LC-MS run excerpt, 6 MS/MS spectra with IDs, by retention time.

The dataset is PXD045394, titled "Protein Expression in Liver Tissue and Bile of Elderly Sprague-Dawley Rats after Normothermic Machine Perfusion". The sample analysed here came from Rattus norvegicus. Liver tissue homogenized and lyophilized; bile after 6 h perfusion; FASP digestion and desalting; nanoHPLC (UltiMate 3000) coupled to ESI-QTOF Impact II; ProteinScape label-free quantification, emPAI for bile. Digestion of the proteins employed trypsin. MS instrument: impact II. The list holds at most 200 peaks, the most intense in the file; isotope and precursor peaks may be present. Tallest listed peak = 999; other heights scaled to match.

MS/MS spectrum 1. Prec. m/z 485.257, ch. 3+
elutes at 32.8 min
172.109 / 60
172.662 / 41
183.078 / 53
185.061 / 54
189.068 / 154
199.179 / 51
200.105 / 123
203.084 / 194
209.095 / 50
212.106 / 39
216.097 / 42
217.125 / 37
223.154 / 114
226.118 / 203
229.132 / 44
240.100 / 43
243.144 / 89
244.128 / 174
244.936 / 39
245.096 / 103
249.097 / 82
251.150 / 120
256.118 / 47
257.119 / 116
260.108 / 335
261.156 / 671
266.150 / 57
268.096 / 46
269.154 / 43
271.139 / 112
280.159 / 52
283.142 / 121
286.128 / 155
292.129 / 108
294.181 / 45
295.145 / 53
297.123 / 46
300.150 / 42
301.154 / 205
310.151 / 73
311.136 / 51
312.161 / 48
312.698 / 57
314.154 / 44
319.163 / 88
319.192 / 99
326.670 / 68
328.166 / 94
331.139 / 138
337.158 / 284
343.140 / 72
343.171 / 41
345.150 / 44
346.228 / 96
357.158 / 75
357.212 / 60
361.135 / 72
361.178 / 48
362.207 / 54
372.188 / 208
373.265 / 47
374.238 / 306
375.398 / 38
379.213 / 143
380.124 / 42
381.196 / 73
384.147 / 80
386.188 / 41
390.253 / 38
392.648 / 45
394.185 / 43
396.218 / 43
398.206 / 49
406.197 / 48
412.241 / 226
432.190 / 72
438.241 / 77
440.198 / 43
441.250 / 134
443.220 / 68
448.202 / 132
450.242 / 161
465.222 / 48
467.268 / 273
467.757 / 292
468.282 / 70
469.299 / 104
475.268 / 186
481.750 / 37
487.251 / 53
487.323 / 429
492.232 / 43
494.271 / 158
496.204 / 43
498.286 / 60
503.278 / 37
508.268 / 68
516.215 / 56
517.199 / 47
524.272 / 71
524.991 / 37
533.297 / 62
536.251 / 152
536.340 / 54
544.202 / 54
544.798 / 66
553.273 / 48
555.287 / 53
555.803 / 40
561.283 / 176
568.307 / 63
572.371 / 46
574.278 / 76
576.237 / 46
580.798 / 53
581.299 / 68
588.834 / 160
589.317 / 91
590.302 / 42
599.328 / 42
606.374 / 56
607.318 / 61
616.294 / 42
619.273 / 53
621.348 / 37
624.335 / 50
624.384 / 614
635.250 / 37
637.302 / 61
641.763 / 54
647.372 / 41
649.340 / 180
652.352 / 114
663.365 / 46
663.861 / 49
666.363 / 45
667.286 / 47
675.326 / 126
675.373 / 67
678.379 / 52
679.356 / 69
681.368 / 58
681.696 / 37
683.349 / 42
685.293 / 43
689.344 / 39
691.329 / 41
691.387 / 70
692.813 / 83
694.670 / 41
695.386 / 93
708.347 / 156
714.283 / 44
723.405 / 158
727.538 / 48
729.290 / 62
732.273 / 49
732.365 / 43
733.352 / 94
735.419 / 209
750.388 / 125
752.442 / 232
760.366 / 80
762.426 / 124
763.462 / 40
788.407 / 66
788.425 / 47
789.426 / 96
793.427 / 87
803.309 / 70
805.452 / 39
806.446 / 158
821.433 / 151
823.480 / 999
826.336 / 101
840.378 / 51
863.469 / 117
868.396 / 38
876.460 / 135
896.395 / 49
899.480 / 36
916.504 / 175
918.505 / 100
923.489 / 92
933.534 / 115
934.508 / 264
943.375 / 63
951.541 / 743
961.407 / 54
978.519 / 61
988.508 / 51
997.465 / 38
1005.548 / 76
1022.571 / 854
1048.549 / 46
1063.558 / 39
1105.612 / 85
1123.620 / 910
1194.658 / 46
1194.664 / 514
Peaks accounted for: y2 (261.156), y3 (374.238), y4 (487.323), y5 (624.384), y5 2+ (312.698), y6 (752.442), y7 (823.480), y7 2+ (412.241), y8 (951.541), y9 (1022.571), y10 (1123.620), y11 (1194.664), y12 2+ (663.365), b3 (260.108), b4 (331.139), b5 (432.190), y2-H2O (243.144), y2-NH3 (244.128), y3-NH3 (357.212), y6-NH3 (735.419), y7-NH3 (806.446), y8-NH3 (934.508), y8-NH3 2+ (467.757), y9-NH3 (1005.548), y9-NH3 2+ (503.278), y10-H2O (1105.612), y11-H2O 2+ (588.834), y11-NH3 2+ (589.317), y13-NH3 2+ (683.349), b8-NH3 (685.293), int. AQ-CO (172.109), int. GM (189.068), int. AQ (200.105), int. MA (203.084), int. HL-CO (223.154), int. HL (251.150), int. AQA (271.139), int. ATAQ (372.188), int. QAQH (465.222), y12 2+ isotope (663.861)
Assignment: AGMATAQAQHLLNK (very strong, 99%)

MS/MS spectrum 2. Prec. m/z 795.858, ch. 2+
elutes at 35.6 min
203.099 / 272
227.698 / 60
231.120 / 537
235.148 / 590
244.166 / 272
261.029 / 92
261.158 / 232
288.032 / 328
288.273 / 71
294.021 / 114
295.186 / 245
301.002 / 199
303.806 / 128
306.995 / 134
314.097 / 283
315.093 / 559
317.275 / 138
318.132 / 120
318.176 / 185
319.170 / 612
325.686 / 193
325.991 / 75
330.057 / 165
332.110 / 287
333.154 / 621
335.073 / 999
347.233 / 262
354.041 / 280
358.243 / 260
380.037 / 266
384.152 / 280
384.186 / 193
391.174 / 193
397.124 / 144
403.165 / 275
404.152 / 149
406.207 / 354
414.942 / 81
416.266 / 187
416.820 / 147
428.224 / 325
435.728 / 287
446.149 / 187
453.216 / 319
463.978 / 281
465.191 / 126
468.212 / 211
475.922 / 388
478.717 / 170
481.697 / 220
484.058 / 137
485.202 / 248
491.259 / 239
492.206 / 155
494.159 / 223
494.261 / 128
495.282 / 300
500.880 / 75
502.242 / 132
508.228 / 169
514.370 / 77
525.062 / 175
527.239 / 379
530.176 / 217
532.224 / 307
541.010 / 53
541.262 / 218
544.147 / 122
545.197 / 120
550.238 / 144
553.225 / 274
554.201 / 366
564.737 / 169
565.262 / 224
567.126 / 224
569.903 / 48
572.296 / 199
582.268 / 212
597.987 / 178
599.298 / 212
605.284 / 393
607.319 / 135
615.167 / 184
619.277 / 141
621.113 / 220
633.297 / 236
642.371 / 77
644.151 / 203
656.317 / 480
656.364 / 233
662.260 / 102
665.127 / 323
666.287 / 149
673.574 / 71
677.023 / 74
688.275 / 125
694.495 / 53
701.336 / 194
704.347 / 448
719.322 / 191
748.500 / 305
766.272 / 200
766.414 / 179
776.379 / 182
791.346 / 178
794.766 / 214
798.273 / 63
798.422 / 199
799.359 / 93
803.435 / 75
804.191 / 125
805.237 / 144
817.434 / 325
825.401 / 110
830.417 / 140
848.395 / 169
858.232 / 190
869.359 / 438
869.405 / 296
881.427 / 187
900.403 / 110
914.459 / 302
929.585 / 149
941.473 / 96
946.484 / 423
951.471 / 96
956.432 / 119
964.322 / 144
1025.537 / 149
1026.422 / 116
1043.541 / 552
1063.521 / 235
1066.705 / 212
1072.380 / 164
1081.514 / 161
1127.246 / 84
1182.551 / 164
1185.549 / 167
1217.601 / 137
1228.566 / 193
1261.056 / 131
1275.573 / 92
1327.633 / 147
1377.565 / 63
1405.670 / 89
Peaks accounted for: y6 (605.284), y7 (704.347), y8 (817.434), y9 (946.484), y10 (1043.541), b3 (332.110), y10-H2O (1025.537), b3-H2O (314.097), b5-H2O (530.176), b8-H2O (869.359)
Assignment: DSETDPELVNTGEGK (strong, 90%)

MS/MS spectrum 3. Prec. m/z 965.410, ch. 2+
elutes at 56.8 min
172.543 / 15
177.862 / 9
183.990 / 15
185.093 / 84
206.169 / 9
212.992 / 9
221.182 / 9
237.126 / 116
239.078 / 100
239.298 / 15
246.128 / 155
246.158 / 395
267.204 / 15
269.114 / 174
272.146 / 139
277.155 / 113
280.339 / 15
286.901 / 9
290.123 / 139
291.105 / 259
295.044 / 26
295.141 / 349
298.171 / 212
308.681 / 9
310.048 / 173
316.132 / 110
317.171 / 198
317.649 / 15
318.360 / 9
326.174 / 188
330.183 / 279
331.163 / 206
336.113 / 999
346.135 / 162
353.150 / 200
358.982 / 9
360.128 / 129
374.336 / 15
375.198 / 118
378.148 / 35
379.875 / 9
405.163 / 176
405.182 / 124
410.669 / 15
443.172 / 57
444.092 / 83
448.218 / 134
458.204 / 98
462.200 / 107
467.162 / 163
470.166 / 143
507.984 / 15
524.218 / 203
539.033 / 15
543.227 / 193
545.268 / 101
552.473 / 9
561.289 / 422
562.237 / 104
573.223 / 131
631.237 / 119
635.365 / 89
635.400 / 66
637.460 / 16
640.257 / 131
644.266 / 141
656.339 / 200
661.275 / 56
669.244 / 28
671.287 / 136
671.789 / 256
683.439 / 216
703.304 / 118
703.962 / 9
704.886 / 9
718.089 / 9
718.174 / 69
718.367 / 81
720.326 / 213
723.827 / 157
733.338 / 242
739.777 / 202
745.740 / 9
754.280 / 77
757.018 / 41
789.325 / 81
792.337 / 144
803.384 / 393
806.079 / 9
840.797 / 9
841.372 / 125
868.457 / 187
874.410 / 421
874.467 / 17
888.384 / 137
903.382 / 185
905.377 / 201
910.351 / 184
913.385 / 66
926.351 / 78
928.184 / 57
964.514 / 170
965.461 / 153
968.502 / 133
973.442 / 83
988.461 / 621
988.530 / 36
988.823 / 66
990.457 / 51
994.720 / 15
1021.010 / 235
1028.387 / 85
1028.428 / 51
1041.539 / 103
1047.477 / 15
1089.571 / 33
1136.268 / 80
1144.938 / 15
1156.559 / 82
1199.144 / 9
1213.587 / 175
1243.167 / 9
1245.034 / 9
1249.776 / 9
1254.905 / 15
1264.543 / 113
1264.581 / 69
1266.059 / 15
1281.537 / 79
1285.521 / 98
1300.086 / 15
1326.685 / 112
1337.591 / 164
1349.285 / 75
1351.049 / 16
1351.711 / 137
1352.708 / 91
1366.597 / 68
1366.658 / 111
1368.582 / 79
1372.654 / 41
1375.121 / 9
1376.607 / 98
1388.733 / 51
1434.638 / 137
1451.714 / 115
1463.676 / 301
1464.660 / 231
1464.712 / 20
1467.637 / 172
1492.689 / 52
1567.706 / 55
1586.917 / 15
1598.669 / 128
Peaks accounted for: y2 (246.158), y3 (375.198), y4 (561.289), y6 (803.384), y7 (874.410), y8 (988.461), y11 (1366.597), y12 (1463.676), b3 (336.113), b4 (467.162), y12-NH3 2+ (723.827), int. MPS (316.132)
Assignment: DGYMPSQYNAQNWEAR (very strong, 99%)

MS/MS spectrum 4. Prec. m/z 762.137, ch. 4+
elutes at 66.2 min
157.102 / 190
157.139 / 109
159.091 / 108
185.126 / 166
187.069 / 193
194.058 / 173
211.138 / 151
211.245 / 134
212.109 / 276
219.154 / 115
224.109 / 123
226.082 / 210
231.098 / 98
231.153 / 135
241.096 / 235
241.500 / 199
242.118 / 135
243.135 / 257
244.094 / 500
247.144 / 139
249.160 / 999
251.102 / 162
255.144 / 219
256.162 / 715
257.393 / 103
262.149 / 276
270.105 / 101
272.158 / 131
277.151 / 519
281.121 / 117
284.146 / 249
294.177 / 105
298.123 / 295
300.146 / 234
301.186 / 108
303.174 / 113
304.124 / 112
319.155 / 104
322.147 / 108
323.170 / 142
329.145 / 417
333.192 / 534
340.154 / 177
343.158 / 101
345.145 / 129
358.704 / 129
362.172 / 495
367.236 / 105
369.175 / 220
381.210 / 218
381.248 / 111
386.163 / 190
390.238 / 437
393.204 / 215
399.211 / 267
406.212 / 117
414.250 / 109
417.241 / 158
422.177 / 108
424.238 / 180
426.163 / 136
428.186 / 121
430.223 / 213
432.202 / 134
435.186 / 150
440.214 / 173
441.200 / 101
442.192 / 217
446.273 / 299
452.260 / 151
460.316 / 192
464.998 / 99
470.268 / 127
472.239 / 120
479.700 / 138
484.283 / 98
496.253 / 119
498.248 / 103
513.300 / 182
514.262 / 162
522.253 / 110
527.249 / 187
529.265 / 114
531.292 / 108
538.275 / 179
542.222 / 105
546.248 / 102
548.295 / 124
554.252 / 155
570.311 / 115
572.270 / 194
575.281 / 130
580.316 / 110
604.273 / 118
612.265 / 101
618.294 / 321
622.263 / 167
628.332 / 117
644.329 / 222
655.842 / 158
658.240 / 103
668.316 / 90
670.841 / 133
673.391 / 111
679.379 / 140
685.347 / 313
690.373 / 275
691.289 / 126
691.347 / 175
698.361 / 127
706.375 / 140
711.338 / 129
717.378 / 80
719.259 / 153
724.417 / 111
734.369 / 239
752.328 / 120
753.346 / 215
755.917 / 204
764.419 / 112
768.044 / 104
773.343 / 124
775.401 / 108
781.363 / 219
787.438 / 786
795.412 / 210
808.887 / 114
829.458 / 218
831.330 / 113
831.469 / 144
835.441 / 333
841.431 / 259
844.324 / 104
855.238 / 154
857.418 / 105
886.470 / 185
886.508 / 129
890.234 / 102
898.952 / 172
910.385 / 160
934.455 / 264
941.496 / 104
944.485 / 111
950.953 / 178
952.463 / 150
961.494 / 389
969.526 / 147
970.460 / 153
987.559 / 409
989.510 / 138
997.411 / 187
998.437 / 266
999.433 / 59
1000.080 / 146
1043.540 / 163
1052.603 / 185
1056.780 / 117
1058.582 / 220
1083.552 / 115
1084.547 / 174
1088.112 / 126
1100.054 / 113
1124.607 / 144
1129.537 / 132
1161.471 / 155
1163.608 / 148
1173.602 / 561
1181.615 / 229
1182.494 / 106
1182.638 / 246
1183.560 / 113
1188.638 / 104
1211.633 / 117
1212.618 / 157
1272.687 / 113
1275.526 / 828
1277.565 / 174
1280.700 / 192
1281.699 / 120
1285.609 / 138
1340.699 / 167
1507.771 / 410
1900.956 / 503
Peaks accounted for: y2 (262.149), y3 (399.211), y7 (841.431), y13 2+ (795.412), y16 (1900.956), y19 2+ (1100.054), b2 (277.151), b3 (390.238), b7 (734.369), b9 (961.494), b8-H2O (829.458), b9-NH3 (944.485), a2 (249.160), a7 (706.375)
Assignment: LYLEGTGINPSPVDLHEQQLSLNQHSR (strong, 90%)

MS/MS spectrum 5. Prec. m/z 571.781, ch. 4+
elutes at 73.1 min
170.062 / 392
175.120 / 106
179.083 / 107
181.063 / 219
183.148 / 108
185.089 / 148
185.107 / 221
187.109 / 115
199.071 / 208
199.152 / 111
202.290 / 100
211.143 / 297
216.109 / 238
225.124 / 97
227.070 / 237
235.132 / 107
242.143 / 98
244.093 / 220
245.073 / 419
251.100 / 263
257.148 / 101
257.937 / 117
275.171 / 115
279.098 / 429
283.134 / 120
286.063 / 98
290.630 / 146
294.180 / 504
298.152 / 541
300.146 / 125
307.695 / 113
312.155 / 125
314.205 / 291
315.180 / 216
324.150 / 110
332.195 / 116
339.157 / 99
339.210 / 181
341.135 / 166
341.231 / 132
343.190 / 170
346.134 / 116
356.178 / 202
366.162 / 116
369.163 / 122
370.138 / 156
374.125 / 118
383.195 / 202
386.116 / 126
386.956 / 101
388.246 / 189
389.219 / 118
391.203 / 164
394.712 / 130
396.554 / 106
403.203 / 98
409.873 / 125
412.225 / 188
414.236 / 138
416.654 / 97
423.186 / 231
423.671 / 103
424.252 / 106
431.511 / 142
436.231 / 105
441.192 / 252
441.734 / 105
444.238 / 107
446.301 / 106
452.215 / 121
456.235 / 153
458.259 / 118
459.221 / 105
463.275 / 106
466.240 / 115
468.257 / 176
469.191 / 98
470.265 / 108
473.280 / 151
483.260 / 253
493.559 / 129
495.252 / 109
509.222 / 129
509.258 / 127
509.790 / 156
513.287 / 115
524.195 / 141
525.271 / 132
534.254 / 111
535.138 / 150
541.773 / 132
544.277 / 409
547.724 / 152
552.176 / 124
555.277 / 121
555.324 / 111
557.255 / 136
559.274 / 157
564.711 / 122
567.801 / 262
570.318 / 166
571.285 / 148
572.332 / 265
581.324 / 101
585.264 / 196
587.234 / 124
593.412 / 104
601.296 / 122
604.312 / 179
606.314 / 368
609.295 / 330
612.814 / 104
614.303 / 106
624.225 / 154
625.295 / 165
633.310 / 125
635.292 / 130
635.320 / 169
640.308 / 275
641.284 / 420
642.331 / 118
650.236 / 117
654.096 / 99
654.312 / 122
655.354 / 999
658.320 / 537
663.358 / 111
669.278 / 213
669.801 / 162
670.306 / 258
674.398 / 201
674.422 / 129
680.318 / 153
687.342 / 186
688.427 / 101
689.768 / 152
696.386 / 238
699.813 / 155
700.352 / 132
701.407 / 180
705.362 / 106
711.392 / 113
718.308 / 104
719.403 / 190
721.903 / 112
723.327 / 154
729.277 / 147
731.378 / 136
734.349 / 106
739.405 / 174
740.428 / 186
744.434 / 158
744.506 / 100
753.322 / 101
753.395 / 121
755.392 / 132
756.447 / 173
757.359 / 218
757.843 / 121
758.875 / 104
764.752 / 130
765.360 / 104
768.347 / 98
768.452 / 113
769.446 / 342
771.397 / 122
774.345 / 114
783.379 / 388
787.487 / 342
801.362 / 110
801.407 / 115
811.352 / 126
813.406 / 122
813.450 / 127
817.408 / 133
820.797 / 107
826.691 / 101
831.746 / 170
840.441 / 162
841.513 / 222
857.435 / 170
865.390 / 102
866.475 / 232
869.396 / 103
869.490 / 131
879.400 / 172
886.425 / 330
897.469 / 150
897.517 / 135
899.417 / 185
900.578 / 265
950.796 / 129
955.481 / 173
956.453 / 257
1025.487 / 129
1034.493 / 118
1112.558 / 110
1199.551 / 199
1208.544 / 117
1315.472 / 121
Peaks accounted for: y2 (294.180), y4 (544.277), y5 (658.320), y6 (771.397), y7 (886.425), y12 2+ (723.327), y15 3+ (601.296), b2 (315.180), b3 (412.225), b4 (483.260), b6 (711.392), b11 2+ (635.320), b13 2+ (757.359), y5-H2O (640.308), y5-NH3 (641.284), y6-H2O (753.395), y7-NH3 (869.396), b2-NH3 (298.152), b4-NH3 (466.240)
Assignment: WKPADLKDVTDEDLNSYFK (strong, 90%)

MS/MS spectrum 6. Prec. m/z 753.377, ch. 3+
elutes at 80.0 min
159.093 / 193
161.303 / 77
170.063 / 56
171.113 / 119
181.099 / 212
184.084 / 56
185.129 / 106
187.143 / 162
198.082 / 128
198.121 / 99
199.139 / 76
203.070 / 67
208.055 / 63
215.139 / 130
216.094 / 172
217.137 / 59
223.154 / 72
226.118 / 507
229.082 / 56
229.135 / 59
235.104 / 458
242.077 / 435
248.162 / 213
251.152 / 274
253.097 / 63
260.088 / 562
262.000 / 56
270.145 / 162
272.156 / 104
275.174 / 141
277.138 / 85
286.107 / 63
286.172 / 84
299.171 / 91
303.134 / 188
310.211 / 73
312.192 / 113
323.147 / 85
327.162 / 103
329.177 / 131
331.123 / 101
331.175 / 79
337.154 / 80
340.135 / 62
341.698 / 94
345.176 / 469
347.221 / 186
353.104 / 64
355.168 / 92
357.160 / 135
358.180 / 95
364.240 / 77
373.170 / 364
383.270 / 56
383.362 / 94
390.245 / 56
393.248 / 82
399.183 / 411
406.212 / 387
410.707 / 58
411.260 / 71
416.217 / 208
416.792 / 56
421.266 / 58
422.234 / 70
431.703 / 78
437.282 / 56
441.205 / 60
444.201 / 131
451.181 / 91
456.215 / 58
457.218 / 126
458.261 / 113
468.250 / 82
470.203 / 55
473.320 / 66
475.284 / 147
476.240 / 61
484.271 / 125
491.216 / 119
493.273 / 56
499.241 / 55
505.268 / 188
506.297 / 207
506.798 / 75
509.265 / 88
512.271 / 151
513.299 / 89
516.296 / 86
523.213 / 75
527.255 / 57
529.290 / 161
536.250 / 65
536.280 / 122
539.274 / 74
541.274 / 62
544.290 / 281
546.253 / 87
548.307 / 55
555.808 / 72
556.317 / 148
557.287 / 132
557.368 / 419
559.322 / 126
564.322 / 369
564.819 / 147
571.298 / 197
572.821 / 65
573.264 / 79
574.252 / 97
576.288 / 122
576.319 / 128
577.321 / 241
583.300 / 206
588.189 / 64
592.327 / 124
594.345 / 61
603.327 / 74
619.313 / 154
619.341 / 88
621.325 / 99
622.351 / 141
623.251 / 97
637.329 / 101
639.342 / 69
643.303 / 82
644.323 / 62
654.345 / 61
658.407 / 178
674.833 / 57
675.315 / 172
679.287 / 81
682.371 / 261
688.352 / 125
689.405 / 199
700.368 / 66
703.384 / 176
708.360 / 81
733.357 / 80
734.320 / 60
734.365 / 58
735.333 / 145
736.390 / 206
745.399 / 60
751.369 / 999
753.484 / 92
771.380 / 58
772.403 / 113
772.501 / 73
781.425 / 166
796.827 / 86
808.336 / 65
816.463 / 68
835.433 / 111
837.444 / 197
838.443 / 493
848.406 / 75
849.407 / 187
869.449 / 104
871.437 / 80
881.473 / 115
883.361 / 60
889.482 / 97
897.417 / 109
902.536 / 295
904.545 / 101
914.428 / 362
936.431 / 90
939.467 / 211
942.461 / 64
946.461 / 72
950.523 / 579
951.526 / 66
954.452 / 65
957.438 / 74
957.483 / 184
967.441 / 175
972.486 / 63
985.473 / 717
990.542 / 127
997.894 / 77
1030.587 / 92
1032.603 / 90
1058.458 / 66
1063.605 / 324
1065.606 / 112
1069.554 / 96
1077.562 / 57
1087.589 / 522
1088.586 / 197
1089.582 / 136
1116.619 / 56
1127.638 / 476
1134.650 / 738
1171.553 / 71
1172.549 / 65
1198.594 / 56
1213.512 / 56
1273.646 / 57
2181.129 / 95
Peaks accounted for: y3 (275.174), y4 (406.212), y6 (576.319), y7 (689.405), y9 (889.482), y10 (990.542), y11 (1087.589), y11 2+ (544.290), y12 (1273.646), b2 (251.152), b3 (364.240), b5 (536.280), b6 (637.329), b7 (751.369), b8 (914.428), b9 (985.473), b10 (1171.553), y11-H2O (1069.554), b6-H2O (619.313), b7-H2O (733.357), b8-NH3 (897.417), a2 (223.154), a9 (957.483), int. PTA (270.145), int. DTN (331.123), int. PTAEI (512.271), imm W (159.093), b7-H2O isotope (734.365), y11 isotope (1088.586), y11 2nd isotope (1089.582), b10 isotope (1172.549)
Assignment: HLLGDTNYAWPTAEIAVMGAK (very strong, 99%)